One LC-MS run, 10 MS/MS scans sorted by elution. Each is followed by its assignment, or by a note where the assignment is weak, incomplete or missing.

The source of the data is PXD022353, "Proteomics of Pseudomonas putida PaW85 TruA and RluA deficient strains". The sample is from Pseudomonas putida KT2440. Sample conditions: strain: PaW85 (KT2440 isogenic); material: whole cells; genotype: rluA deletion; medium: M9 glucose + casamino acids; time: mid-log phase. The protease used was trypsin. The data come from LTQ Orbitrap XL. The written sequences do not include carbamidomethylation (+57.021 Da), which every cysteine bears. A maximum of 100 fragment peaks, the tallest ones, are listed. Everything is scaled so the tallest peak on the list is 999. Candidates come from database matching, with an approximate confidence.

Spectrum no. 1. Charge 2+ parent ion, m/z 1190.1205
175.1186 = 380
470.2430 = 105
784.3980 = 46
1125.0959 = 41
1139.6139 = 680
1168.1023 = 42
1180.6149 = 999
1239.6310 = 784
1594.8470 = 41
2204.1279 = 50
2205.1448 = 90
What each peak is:
175.1186 y1
470.2430 y4
784.3980 b7
1125.0959 y22(2+)
1139.6139 y11
1180.6149 precursor-H2O(2+)
1239.6310 b12
1594.8470 y16
2204.1279 b22
2205.1448 b22 13C
Putative peptide: EALQRGEGVLADTGALVVETGHR picked at isotope +1, probability 60%

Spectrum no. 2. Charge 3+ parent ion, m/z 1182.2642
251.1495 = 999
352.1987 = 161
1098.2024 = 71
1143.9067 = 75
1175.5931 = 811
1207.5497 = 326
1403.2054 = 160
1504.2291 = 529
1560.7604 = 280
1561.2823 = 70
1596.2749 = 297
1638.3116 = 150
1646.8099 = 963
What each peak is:
251.1495 b2
1098.2024 y28(3+)
1175.5931 precursor-H2O(3+)
1504.2291 y25(2+)
1560.7604 b13
1638.3116 y28-NH3(2+)
1646.8099 y28(2+)
Putative peptide: HLDGICHIYVSQHADLDKAWNVAFNAKTYR picked at isotope +2, probability 50%

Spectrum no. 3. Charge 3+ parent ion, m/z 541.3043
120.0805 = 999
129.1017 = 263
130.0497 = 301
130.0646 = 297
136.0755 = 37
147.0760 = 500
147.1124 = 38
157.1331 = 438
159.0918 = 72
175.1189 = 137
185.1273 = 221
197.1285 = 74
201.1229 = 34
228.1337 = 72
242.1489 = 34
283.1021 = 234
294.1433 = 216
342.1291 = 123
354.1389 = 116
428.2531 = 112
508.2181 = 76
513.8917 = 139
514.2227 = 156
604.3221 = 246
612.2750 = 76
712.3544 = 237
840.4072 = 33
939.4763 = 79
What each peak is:
157.1331 a2
175.1189 y1
185.1273 b2
242.1489 b3
712.3544 y6
840.4072 y7
939.4763 y8
Putative peptide: ALGVDLLVQPHAMTR picked at isotope +1, probability 85%
Chemical formula: C71H121N21O20S
Monoisotopic mass: 1619.8817 Da
Protein match: Addiction module antidote protein (PP_0829, Q88PM1)

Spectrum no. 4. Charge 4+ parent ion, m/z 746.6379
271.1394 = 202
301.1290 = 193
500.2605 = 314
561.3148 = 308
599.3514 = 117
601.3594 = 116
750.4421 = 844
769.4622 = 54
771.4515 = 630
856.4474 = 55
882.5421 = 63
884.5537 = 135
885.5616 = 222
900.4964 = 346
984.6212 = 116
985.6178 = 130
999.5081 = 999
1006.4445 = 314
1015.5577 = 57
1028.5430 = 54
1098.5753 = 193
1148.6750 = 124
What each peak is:
500.2605 y9(2+)
561.3148 b5
771.4515 b7
856.4474 y17(2+)
900.4964 b8
999.5081 y9
1028.5430 b9
1098.5753 y10
Putative peptide: VRFASPLEQQNPATSASVVPMMVHVTGK picked at isotope +2, probability 80%; VRFASPLEQQN(deam)PATSASVVPMMVHVTGK picked at isotope +1, probability 5%
Protein match: Uncharacterized protein (PP_1246, Q88NG3)

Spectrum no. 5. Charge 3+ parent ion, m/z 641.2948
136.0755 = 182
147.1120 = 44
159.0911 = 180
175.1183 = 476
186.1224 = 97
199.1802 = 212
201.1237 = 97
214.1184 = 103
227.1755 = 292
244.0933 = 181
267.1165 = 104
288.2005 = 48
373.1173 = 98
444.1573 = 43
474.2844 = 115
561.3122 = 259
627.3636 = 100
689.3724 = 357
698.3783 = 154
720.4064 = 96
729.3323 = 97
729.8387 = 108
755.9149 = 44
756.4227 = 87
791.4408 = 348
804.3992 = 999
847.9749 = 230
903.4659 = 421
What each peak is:
159.0911 imm. W
175.1183 y1
244.0933 NE internal
288.2005 y2
373.1173 b3-H2O
444.1573 b4-H2O
474.2844 y3
561.3122 y4
689.3724 y5
804.3992 y6
903.4659 y7
Putative peptide: ETCAELANEVDQSWIR picked at isotope +1, probability 85%
Chemical formula: C80H125N23O30S
Monoisotopic mass: 1919.8683 Da
Protein match: Transcriptional regulator, GntR family (PP_4429, Q88EM5)

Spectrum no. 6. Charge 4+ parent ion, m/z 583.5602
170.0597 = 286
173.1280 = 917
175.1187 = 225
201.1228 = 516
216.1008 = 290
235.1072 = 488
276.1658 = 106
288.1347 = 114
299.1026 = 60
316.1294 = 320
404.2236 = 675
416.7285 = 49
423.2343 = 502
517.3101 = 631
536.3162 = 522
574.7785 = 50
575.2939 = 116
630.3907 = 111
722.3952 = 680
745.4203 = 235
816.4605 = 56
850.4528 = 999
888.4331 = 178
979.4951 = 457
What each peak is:
173.1280 a2
175.1187 y1
201.1228 b2
404.2236 y3
517.3101 y4
630.3907 y5
745.4203 y6
816.4605 y7
Putative peptide: SIFPVVDKVSDEPTADLLTQR picked at isotope +1, probability 90%
Chemical formula: C103H168N26O35
Monoisotopic mass: 2329.2165 Da
Protein match: DNA-binding stress protein (dps, Q88NJ7)

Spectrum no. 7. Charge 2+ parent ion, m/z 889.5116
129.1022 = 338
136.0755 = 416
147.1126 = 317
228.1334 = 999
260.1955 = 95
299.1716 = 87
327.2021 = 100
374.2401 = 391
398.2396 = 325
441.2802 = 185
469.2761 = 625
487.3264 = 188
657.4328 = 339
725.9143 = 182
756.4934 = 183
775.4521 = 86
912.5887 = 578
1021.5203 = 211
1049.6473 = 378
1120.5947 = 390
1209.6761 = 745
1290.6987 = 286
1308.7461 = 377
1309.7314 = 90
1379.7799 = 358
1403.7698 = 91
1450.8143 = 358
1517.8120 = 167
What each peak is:
129.1022 y1-H2O
147.1126 y1
228.1334 b3
260.1955 y2
327.2021 b4
374.2401 y3
398.2396 b5
441.2802 a6
469.2761 b6
487.3264 y4
657.4328 y6
725.9143 y14(2+)
756.4934 y7
775.4521 y15(2+)
912.5887 y9
1021.5203 b11
1049.6473 y10
1120.5947 b12
1209.6761 y11
1290.6987 b14
1308.7461 y12
1379.7799 y13
1403.7698 b15
1450.8143 y14
1517.8120 b16
Putative peptide: GGIVAAVCHGVVGLLNIK picked at isotope +1, probability 99%
Chemical formula: C79H137N23O21S
Monoisotopic mass: 1776.0080 Da
Protein match: ThiJ/PfpI family protein (PP_3431, Q88HC9)

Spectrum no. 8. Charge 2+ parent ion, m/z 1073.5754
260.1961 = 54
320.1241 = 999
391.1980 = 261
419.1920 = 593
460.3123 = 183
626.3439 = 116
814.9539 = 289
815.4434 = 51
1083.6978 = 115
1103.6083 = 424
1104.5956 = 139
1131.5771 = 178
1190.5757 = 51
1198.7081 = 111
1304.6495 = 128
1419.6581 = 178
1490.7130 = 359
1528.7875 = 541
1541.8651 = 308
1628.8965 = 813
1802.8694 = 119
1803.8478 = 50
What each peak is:
260.1961 y2
320.1241 b3
391.1980 a4
419.1920 b4
460.3123 y4
814.9539 y15(2+)
1083.6978 y9
1541.8651 y14
1628.8965 y15
Putative peptide: GFDVVSGGTENHLFLLSLIK, probability 75%; GFDVVSGGTQN(deam)HLFLLSLIK, probability 15%

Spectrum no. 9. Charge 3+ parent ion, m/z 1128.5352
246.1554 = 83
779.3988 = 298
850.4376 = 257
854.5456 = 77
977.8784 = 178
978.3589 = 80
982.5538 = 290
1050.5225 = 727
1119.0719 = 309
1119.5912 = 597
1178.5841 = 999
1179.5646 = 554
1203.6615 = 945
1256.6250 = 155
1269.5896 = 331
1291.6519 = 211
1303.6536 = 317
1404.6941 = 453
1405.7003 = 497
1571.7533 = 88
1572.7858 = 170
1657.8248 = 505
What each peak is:
246.1554 y2
779.3988 y6
850.4376 y7
1050.5225 y9
1178.5841 y10
1291.6519 y11
1405.7003 y12
Putative peptide: TDLNVSALCLGTMTWGEQNIQAEAYEQIAR picked at isotope +1, probability 40%; TDLN(deam)VSALCLGTMTWGEQNIQAEAYEQIAR, probability 15%

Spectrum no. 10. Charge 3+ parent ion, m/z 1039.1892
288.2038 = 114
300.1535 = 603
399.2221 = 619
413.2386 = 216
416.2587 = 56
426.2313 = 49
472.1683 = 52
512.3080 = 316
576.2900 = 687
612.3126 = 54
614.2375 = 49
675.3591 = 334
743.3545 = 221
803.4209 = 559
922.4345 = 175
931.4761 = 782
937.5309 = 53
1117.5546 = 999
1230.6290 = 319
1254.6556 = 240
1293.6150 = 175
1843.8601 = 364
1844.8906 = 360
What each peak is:
288.2038 y2
300.1535 b3
399.2221 b4
416.2587 y3
426.2313 PTGGI internal
472.1683 PDSGD internal
512.3080 b5
576.2900 y4
612.3126 PTGGIW internal
675.3591 y5
803.4209 y6
922.4345 y16(2+)
931.4761 y7
937.5309 b10
1117.5546 y8
1230.6290 y9
1843.8601 y16
Putative peptide: AEVVLPTGGIWM(ox)PDSGDAALWQQVCQLR picked at isotope +2, probability 90%
Chemical formula: C137H213N37O42S2
Monoisotopic mass: 3112.5110 Da
Protein match: ATP phosphoribosyltransferase regulatory subunit (hisZ, Q88DD7)